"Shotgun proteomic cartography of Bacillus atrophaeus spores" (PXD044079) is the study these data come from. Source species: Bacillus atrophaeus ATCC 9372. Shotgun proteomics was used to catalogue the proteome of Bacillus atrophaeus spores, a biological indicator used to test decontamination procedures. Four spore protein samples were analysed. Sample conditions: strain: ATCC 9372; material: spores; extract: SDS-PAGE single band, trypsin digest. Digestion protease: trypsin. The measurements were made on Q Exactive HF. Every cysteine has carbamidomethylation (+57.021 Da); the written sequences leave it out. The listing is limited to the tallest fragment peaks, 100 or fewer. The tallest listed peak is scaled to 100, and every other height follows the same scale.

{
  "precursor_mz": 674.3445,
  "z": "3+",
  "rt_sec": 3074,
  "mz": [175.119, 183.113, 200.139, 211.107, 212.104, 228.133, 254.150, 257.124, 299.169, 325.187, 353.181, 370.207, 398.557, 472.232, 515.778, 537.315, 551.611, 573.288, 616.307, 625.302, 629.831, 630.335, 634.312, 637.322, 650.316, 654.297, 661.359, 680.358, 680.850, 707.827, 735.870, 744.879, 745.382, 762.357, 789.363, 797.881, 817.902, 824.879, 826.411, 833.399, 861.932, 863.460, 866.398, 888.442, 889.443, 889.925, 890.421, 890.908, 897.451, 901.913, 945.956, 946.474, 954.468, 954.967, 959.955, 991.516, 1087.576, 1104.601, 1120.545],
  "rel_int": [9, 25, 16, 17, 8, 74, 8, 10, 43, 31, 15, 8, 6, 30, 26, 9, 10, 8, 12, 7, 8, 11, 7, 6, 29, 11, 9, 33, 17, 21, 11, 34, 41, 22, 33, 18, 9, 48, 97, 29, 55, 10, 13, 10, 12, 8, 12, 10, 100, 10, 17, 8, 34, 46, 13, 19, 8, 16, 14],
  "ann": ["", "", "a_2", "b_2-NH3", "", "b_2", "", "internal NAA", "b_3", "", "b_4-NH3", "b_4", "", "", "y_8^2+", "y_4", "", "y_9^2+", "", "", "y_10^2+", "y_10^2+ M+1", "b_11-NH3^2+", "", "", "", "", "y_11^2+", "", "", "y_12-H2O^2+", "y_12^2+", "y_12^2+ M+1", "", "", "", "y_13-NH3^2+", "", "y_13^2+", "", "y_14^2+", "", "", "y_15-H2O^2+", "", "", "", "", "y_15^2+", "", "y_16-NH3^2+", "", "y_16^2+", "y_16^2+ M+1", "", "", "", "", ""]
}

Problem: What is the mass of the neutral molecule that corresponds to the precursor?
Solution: 2020.012 Da, where the mass equals 3 times (m/z − 1.00728).

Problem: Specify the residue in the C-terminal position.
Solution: Lysine (K)

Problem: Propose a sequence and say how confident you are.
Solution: LNAAYETIDRHAESFRK
Reliability: 99%

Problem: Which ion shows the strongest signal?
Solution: m/z 897.451 represents y_15^2+, namely the last 15 residues (AAYETIDRHAESFRK), charge 2+.